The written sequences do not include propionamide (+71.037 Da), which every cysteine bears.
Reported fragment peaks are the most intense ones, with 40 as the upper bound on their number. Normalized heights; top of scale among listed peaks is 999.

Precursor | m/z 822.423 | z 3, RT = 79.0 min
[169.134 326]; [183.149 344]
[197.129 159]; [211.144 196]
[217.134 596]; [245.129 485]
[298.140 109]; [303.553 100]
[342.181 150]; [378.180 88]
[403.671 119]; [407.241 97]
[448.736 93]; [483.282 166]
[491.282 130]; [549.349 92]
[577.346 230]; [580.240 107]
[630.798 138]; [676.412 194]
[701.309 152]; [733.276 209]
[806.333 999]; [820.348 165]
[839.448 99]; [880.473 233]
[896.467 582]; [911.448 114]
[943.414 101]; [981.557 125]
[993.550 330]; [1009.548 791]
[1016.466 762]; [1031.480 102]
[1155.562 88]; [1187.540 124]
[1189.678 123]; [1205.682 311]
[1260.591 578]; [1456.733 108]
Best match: AVVHGIVM(+31.99)GIPVPFPIPESDGCK - fairly confident
Mods: dioxidation on M8
Formula: C111H177N27O32S2
Calculated monoisotopic mass: 2464.2494 Da
Bonds covered: 11 of 22
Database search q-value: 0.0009
Protein: NPC intracellular cholesterol transporter 2 (NPC2, P79345)
Species: Bos taurus
Measured neutral mass: 2464.247 Da
Residues the ladder does not order: A1-H4, G5-I6, P11-V12, P13-F14, P15-I16, P17-E18, S19-D20, G21-K23
Peak labels:
169.13  PV-CO internal
183.15  IP-CO internal
197.13  PV internal
211.14  IP internal
217.13  PF-CO internal
245.13  PF internal
342.18  PFP internal
378.18  y3
403.67  y7++
407.24  b4
448.74  b9++
549.35  a6
577.35  b6
580.24  y5
630.80  y11++
676.41  b7
806.33  y7
839.45  b8
896.47  b9
981.56  a10
1009.55  b10
1016.47  y9
1205.68  b12
1260.59  y11

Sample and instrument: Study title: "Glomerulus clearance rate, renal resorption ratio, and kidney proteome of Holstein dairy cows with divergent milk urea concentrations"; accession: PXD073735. The material is from Bos taurus. Recorded for this sample: strain: German Holstein; material: kidney cortex and medulla; medium: total mixed ration, 15% crude protein. The proteins underwent trypsin digestion. MS/MS acquired on Q Exactive HF.